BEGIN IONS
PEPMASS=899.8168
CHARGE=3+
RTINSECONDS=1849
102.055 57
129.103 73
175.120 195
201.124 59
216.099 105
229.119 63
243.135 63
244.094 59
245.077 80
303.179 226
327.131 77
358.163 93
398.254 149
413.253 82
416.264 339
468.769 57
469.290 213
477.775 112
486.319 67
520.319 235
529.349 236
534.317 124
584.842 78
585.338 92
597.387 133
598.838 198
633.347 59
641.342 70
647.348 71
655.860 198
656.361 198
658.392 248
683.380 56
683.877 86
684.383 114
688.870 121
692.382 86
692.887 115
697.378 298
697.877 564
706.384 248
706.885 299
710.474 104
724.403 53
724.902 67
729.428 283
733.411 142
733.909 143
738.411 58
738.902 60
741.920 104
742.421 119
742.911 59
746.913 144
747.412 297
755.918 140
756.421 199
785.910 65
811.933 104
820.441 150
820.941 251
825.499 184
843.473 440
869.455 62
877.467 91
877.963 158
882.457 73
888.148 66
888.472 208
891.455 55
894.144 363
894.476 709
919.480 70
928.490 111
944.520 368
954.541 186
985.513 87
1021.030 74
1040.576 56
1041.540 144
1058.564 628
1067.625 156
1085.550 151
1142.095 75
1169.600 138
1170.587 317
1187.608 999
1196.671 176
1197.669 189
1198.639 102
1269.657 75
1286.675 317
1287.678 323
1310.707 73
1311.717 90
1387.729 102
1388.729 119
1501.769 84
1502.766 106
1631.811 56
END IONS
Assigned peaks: 1187.608 y10+ | 894.476 precursor-NH3+++ isotope | 1058.564 y9+ | 697.877 b12-NH3++ | 843.473 y7+ | 944.520 y8+ | 894.144 precursor-NH3+++ | 416.264 y3+ | 1287.678 y11+ isotope | 1286.675 y11+ | 1170.587 y10-NH3+ | 706.885 b12++ isotope | 697.378 b12-H2O++ | 747.412 b13-NH3++ | 729.428 y6+ | 820.941 b14++ isotope | 658.392 y5+ | 706.384 b12++ | 529.349 y4+ | 303.179 y2+ | 469.290 b4+ | 756.421 b13++ isotope | 656.361 b11++ isotope | 655.860 b11++ | 598.838 b10++ | 175.120 y1+ | 1197.669 b10+ isotope | 954.541 b8+ | 825.499 b7+ | 1196.671 b10+ | 877.963 b15++ isotope | 1067.625 b9+ | 820.441 b14++ | 398.254 b3+ | 1041.540 y9-NH3+ | 746.913 b13-H2O++ | 755.918 b13++ | 1169.600 y10-H2O+ | 597.387 b5+ | 534.317 b9++ | 1388.729 y12+ isotope | 477.775 b8++ | 1502.766 y13+ isotope | 216.099 internal NT | 710.474 b6+ | 811.933 b14-NH3++ | 1387.729 y12+ | 358.163 internal LDE | 877.467 b15++ | 1311.717 b11+ isotope | 1501.769 y13+ | 413.253 b7++ | 245.077 internal DE | 1269.657 y11-NH3+ | 1310.707 b11+ | 647.348 b11-NH3++ | 919.480 b16-NH3++ | 243.135 internal EI | 229.119 internal LD | 244.094 internal EN | 201.124 internal TV | 468.769 b8-H2O++ | 102.055 immonium E
Candidates:
  RLQAKLDEIENTVENTNAEIIQR (99%)
Calculated monoisotopic mass: 2696.4093 Da
Intensity explained: 79%
Protein: Tetrahydromethanopterin S-methyltransferase subunit G (mtrG, Q6LWY8)
Location: 16-38
Protein's organism: Methanococcus maripaludis
Observed mass: 2696.429 Da

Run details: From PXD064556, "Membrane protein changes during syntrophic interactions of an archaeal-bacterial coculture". Organisms in this study: Nitratidesulfovibrio vulgaris str. Hildenborough and Methanococcus maripaludis S2. Sample details: material: whole cells; medium: CCMA medium, anaerobic, 37 °C; time: stationary phase. Digested with trypsin. Note that the data were acquired on Orbitrap Exploris 480 with HCD fragmentation.